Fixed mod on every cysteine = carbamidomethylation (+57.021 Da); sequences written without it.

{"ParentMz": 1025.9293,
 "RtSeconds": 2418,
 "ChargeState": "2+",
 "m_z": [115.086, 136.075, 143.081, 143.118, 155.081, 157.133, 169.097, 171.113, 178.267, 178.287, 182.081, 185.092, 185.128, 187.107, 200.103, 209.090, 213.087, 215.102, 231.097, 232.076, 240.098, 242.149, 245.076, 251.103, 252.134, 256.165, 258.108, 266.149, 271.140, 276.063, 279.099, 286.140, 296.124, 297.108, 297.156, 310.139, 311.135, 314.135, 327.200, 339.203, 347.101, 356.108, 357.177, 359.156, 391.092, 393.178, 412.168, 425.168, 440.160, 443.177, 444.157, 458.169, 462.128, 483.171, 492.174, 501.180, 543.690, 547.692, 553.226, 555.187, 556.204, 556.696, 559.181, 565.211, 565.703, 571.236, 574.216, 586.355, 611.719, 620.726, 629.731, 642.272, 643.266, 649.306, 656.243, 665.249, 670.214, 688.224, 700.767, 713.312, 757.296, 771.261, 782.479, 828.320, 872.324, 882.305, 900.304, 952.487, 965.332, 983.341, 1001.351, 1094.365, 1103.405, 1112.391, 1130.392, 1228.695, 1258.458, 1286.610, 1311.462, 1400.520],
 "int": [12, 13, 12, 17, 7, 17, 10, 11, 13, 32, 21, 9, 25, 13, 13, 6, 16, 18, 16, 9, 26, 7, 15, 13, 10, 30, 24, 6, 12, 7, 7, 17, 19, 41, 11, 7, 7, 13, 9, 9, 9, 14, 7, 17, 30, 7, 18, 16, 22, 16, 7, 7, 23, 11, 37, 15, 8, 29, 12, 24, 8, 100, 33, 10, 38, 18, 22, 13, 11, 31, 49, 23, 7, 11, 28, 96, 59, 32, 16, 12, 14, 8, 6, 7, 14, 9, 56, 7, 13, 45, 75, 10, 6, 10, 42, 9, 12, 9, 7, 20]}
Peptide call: EPACDDPDTEQAALAAVDY
Conf.: confident, 99%
Mods: only the fixed ones
Formula: C85H127N21O36S
Monoisotopic mass: 2049.8473 Da
Mass error: -1.6 ppm
Bonds covered: 9 of 18
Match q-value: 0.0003
From protein: Alpha-2-HS-glycoprotein (AHSG, P12763)
Species: Bos taurus
Measured neutral mass: 2049.844 Da
Order not shown by the fragments: E1-C4, P7-D8, L14-V17
Explained peaks: 182.081 y(1), 297.108 y(2), 458.169 b(4), 688.224 b(6), 900.304 b(8), 1001.351 b(9), 1130.392 b(10), 1258.458 b(11), 1400.520 b(13), 279.099 y(2)-H2O, 209.090 b(2)-H2O, 440.160 b(4)-H2O, 555.187 b(5)-H2O, 670.214 b(6)-H2O, 983.341 b(9)-H2O, 1112.391 b(10)-H2O, 242.149 internal AAV, 256.165 internal AAL, 271.140 internal QAA, 286.140 internal AVD, 296.124 internal PDT-H2O, 314.135 internal PDT, 327.200 internal AALA, 347.101 internal ACD, 357.177 internal AAVD, 359.156 internal TEQ, 391.092 internal CDD, 443.177 internal PDTE, 444.157 internal PACD, 462.128 internal ACDD, 559.181 internal PACDD, 571.236 internal PDTEQ, 642.272 internal PDTEQA, 136.075 imm Y

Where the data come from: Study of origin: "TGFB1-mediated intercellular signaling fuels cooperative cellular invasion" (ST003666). The sample was prepared from Homo sapiens. The study asks how leader and follower cell subpopulations, isolated from a collectively invading cancer cell population by image-guided selection (SaGA), communicate during cooperative invasion. Conditioned media from the two subpopulations were compared by label-free proteomics to define differences in their secreted proteins. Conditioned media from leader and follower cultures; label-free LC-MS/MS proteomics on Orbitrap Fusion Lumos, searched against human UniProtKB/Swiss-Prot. Conditions of this sample: material: conditioned medium; strain: follower subpopulation. The proteins had been digested by trypsin. Instrument and fragmentation method: Thermo Orbitrap Fusion Lumos Tribrid, HCD.